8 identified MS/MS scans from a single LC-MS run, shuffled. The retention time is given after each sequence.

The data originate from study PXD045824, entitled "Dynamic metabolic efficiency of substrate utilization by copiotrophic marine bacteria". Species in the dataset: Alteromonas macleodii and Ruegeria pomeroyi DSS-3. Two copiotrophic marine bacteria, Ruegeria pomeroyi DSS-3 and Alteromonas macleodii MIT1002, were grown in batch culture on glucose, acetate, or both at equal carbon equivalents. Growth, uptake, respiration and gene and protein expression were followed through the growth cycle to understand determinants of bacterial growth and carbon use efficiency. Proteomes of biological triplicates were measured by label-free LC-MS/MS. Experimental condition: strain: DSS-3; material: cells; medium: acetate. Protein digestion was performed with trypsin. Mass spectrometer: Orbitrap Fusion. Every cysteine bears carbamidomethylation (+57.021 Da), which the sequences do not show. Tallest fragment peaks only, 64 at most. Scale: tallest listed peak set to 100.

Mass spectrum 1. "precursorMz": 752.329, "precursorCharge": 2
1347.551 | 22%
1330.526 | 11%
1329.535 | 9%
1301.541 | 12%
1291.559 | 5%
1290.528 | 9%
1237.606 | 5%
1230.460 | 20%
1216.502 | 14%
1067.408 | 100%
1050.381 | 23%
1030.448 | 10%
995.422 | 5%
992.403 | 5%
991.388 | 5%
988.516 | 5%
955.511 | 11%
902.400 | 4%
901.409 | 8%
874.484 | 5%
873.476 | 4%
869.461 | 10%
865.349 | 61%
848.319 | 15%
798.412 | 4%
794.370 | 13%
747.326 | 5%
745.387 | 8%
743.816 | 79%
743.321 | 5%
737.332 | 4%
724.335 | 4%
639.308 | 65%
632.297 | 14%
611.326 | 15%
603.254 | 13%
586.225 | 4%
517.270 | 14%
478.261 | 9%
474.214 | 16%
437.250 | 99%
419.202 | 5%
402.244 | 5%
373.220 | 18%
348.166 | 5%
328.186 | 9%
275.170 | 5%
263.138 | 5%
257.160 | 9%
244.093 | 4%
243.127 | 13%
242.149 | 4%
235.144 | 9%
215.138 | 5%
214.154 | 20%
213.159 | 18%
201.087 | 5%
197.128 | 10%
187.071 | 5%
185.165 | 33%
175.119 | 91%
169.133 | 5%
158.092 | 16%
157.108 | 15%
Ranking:
1. RMGEEFDSDYVR [confident]
Fragment matches:
y1-H2O: 157.108
y1-NH3: 158.092
y1: 175.119
internal GE: 187.071
internal YV-CO: 235.144
y2-NH3: 257.160
internal YV: 263.138
y3: 437.250
b4: 474.214
b5-NH3: 586.225
b5: 603.254
y5: 639.308
precursor-H2O²⁺: 743.321
precursor-NH3²⁺: 743.816
b7-NH3: 848.319
b7: 865.349
y7: 901.409
y8: 1030.448
b9-NH3: 1050.381
b9: 1067.408
y10: 1216.502
b10: 1230.460
a11: 1301.541
b11: 1329.535
y11-NH3: 1330.526
y11: 1347.551
Retention time: 65.7 min

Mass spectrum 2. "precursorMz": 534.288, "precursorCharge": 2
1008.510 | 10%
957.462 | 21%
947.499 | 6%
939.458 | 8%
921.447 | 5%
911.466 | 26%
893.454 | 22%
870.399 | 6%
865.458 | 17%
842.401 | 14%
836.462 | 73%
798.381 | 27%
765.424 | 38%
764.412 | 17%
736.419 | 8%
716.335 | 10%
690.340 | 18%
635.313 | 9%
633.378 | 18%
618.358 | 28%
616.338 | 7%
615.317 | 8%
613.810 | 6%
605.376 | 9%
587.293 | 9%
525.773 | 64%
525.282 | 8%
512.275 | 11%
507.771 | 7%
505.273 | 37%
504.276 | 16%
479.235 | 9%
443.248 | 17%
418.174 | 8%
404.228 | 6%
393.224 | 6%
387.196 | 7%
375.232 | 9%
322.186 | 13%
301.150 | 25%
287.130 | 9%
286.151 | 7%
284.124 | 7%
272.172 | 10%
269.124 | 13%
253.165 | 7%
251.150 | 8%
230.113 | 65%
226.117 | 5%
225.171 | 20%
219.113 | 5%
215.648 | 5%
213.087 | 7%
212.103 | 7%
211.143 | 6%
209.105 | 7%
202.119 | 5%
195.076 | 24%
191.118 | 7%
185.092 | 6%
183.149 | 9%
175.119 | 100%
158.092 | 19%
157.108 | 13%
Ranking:
1. RLYTVMER [confident]
Fragment matches:
y1-H2O: 157.108
y1-NH3: 158.092
y1: 175.119
b2-NH3: 253.165
y2-H2O: 286.151
y3-NH3: 418.174
precursor-H2O²⁺: 525.282
precursor-NH3²⁺: 525.773
y5: 635.313
a6: 736.419
b6: 764.412
y6: 798.381
a7: 865.458
b7: 893.454
y7: 911.466
Retention time: 52.4 min

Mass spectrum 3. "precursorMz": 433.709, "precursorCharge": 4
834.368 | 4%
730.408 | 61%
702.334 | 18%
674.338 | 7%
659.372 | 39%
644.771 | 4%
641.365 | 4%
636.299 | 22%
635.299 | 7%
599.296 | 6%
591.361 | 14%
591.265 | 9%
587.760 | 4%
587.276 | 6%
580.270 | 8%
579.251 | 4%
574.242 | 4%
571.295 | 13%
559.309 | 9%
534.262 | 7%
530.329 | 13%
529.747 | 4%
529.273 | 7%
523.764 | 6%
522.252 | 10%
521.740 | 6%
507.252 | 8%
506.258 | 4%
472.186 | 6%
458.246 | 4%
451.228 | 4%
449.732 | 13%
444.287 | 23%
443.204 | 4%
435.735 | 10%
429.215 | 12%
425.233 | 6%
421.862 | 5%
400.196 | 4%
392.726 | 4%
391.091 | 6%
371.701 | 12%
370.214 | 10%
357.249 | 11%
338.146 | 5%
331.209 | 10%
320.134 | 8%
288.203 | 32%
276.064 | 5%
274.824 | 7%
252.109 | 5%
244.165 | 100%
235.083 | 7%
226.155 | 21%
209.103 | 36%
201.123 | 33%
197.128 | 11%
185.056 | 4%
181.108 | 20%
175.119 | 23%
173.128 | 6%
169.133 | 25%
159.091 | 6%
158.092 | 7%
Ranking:
1. MDRNGKPVCDDSLPK [confident]
Fragment matches:
y2-H2O: 226.155
y2: 244.165
y3: 357.249
internal CDD: 391.091
b7²⁺: 400.196
y4: 444.287
b8²⁺: 449.732
internal PVCD: 472.186
b9²⁺: 529.747
y14³⁺: 534.262
y5: 559.309
b5: 574.242
y11-H2O²⁺: 599.296
b11²⁺: 644.771
y6: 674.338
b6: 702.334
y7: 834.368
Retention time: 42.8 min

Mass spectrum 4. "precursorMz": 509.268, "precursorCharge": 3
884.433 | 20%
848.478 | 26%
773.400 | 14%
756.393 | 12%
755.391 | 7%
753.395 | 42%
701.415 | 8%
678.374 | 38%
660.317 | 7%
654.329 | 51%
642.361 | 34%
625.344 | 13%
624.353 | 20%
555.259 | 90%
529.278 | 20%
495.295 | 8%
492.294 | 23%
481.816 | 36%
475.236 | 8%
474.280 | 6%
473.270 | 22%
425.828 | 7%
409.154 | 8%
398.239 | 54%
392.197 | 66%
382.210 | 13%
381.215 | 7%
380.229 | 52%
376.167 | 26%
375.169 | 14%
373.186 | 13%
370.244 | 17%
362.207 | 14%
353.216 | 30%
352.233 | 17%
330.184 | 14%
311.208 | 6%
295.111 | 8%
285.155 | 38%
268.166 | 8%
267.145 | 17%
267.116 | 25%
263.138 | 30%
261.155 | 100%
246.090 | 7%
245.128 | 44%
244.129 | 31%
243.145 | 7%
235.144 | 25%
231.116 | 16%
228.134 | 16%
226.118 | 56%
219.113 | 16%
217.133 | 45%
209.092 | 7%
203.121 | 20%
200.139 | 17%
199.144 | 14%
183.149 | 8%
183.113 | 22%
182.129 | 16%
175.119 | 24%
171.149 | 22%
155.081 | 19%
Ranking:
1. QVGIPFMVVYMNK [confident]
Fragment matches:
internal VV-CO: 171.149
internal VV: 199.144
a2: 200.139
internal MV-CO: 203.121
internal PF-CO: 217.133
b2: 228.134
internal MV: 231.116
internal VY-CO: 235.144
y2-H2O: 243.145
y2-NH3: 244.129
internal PF: 245.128
internal MN: 246.090
y2: 261.155
internal VY: 263.138
internal YM-CO: 267.116
b3-H2O: 267.145
internal GIP: 268.166
b3: 285.155
internal YM: 295.111
internal MVV: 330.184
internal VVY: 362.207
a4: 370.244
y3-NH3: 375.169
internal PFM: 376.167
b4-H2O: 380.229
b4-NH3: 381.215
y3: 392.197
b4: 398.239
internal YMN: 409.154
internal PFMV: 475.236
b5: 495.295
y4: 555.259
b6-H2O: 624.353
b6: 642.361
y5: 654.329
y6: 753.395
b7-H2O: 755.391
b7: 773.400
y7: 884.433
Retention time: 122.6 min

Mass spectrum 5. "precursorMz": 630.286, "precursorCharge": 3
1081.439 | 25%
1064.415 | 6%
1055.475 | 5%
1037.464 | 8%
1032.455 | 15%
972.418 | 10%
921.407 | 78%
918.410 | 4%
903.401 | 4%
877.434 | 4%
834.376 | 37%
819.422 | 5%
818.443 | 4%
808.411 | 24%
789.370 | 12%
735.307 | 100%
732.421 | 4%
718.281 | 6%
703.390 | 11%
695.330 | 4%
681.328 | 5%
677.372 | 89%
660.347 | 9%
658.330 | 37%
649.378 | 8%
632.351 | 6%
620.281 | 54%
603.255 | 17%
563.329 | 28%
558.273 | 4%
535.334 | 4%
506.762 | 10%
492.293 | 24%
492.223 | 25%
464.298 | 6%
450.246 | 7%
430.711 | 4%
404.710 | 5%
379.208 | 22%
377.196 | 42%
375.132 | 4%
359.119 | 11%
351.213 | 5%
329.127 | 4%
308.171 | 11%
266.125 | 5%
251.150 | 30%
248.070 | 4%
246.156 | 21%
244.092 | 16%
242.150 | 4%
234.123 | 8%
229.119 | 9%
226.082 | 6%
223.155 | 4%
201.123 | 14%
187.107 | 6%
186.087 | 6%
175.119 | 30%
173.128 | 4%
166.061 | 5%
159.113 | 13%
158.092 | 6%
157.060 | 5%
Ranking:
1. LHGALANMCSVDQDMAR [confident]
Fragment matches:
y1-NH3: 158.092
internal SV-CO: 159.113
y1: 175.119
internal AN: 186.087
internal SV: 187.107
a2: 223.155
internal GAL: 242.150
internal DQ: 244.092
y2: 246.156
internal CS: 248.070
b2: 251.150
internal HGA: 266.125
b3: 308.171
a4: 351.213
internal DQD: 359.119
internal QDM: 375.132
y3: 377.196
b4: 379.208
b8²⁺: 404.710
a5: 464.298
y4: 492.223
b5: 492.293
a6: 535.334
b6: 563.329
y5-NH3: 603.255
y5: 620.281
a7: 649.378
b7-NH3: 660.347
b7: 677.372
y6-NH3: 718.281
y6: 735.307
b8: 808.411
y7: 834.376
y8-H2O: 903.401
y8: 921.407
b10-H2O: 1037.464
b10: 1055.475
y9-NH3: 1064.415
y9: 1081.439
Further peaks fit a co-eluting peptide: VENEMPWEAR/2 at m/z 630.79, with b2 229.119, y5 658.330, y6 789.370, y7 918.410, y8 1032.455
Retention time: 77.1 min

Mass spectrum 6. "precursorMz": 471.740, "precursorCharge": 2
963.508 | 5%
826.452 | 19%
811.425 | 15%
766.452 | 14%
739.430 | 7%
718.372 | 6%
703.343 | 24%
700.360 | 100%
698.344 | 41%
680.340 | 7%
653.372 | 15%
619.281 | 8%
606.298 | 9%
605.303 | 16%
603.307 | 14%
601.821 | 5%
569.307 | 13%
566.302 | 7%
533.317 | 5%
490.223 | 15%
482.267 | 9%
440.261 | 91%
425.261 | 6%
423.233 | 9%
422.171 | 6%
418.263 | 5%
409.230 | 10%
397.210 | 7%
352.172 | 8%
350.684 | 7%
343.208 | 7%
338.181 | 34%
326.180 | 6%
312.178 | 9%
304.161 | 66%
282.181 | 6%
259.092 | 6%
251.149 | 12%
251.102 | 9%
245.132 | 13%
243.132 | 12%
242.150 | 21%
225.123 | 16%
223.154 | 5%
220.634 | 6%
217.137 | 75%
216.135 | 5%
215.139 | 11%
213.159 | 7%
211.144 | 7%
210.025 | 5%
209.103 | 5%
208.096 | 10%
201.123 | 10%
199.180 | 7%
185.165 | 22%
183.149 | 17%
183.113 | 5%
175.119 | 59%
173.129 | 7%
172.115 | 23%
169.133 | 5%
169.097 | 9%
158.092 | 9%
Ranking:
1. MLEEPPAR [confident]
Fragment matches:
y1-NH3: 158.092
y1: 175.119
a2: 217.137
y4²⁺: 220.634
b2: 245.132
y3-NH3: 326.180
y3: 343.208
y7-H2O²⁺: 397.210
y4-NH3: 423.233
y4: 440.261
y5: 569.307
y6-H2O: 680.340
y6: 698.344
y7: 811.425
Retention time: 47.0 min

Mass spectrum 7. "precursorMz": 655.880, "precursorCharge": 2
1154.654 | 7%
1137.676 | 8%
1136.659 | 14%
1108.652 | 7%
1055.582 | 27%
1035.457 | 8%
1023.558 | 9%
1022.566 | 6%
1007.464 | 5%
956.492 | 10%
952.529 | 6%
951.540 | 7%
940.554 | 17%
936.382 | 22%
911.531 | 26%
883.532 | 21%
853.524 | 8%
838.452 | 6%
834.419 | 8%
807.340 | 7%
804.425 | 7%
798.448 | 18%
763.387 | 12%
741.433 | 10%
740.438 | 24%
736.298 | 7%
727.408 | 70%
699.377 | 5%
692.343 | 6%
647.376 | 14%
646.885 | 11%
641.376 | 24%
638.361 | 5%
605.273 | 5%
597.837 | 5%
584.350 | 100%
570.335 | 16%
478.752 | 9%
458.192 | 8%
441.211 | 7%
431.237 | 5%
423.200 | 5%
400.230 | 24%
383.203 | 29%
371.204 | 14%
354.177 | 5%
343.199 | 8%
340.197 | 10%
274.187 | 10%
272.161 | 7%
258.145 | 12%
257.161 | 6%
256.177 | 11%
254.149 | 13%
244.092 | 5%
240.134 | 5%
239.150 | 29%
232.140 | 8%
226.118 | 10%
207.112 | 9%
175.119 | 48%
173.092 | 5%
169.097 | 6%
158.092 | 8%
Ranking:
1. VRDSIVAGIPAGR [confident]
Fragment matches:
y1-NH3: 158.092
internal PA: 169.097
y1: 175.119
internal PAG: 226.118
y2: 232.140
b2-NH3: 239.150
b2: 256.177
b3-NH3: 354.177
b3: 371.204
y4-NH3: 383.203
y4: 400.230
b4-NH3: 441.211
y6: 570.335
y12-NH3²⁺: 597.837
y7: 641.376
y8: 740.438
b7: 741.433
b8: 798.448
y9: 853.524
a9: 883.532
b9: 911.531
y10: 940.554
y11: 1055.582
Retention time: 64.1 min

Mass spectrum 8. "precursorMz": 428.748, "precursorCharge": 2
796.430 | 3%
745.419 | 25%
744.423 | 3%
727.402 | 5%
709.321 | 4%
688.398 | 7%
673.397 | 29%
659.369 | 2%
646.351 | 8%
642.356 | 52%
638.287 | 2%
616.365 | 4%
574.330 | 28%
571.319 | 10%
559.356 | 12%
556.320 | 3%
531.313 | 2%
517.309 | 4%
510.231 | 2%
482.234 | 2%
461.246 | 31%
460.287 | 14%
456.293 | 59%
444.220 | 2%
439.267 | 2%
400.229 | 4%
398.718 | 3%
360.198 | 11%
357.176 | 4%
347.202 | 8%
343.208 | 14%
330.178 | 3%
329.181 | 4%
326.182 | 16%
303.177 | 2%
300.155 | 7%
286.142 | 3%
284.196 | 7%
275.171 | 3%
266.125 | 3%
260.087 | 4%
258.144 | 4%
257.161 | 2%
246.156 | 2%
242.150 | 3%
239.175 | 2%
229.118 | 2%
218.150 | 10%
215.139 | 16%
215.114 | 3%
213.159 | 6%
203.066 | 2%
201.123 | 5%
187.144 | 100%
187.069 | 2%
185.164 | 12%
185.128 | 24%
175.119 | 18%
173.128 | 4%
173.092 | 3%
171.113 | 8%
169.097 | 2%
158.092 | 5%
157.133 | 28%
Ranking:
1. TIADIPAR [confident]
Fragment matches:
y1-NH3: 158.092
internal PA: 169.097
y1: 175.119
internal AD: 187.069
a2: 187.144
internal DI-CO: 201.123
b2: 215.139
internal DI: 229.118
y2: 246.156
internal IAD: 300.155
y3-NH3: 326.182
y3: 343.208
y4-NH3: 439.267
y4: 456.293
y5: 571.319
y6: 642.356
Further peaks fit a co-eluting peptide: AIVLTGAGR/2 at m/z 429.26, with b2 185.128, b3 284.196, y3 303.177, y4 360.198, y5 461.246, y6 574.330, y7 673.397
Retention time: 53.1 min